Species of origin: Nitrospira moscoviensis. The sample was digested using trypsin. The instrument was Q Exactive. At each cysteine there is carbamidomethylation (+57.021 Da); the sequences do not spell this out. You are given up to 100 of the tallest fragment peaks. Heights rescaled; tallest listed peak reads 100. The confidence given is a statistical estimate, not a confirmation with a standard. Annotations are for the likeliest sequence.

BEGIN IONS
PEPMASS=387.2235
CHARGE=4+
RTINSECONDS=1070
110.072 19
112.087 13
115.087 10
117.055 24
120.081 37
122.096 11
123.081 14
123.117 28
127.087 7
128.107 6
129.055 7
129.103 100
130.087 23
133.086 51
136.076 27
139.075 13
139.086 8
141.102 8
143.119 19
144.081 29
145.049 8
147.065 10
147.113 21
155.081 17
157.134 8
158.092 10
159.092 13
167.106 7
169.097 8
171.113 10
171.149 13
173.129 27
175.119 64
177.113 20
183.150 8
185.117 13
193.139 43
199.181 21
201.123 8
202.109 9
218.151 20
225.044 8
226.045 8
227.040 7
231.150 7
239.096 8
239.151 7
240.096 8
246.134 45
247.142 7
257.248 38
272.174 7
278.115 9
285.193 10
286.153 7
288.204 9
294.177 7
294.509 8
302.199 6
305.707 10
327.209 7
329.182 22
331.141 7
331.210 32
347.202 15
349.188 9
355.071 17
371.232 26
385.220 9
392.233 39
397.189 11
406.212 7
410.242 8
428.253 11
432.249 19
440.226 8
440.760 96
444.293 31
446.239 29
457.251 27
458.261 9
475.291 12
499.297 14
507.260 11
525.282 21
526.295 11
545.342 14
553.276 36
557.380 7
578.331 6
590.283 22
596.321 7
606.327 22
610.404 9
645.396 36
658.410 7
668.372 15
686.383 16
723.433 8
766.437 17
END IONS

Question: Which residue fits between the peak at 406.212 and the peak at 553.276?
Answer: gap=147.064; residue=phenylalanine (F); residue mass=147.068

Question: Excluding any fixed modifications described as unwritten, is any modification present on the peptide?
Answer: Modifications to report: none.

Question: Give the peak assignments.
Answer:
112.087,imm(R-NH3)
120.081,imm(F)
136.076,imm(Y)
158.092,y1-NH3
175.119,y1
278.115,int(YGG)
286.153,y2-NH3
294.177,y8(3+)
294.509,y8(3+) M+1
349.188,b3
392.233,y7(2+)
406.212,b4
432.249,y8-NH3(2+)
440.226,y4-NH3
440.760,y8(2+)
457.251,y4
458.261,b9-H2O(2+)
525.282,a5
553.276,b5
596.321,y5-NH3
686.383,b13(2+)
766.437,y7-NH3

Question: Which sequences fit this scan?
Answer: KYGGFIPGIRPGQR
Assignment confidence: very strong
Close rivals: none in contention

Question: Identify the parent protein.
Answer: Protein translocase subunit SecY (secY, A0A0K2G9W1), residues 342 to 355.

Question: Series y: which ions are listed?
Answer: y1, y4, y7 and y8.

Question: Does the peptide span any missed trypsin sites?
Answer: The enzyme failed to cut after K1, giving a count of 1.